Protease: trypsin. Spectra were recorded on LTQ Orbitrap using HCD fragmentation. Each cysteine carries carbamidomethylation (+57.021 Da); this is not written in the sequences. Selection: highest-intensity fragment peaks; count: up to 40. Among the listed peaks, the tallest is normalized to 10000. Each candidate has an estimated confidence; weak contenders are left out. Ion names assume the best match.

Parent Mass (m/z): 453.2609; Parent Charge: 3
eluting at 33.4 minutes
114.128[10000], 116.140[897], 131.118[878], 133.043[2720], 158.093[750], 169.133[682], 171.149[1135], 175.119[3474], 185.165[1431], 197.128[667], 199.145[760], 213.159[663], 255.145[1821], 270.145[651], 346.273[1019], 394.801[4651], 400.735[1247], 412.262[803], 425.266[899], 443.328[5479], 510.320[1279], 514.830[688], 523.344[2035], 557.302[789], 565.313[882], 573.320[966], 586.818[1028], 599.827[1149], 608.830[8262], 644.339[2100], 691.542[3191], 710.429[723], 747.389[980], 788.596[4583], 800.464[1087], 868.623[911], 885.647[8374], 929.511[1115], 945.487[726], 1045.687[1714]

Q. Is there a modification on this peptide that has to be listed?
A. Yes. Mods: dimethylation on the N-terminus and dimethylation on K6.

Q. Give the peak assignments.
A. y1 +R 175.119, y5 557.302, y6 +S 644.339, y7 +K[+28.0313] 800.464, y7(2+) 400.735, y8 +E 929.511, y10(2+) +SL 565.313, y11(2+) +S 608.830, y1-17 158.093, y2-17 255.145, y11-18(2+) 599.827, a1 114.128

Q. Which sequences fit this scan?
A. [+28.0313]-LSSLEK[+28.0313]SSPTPR (0.90)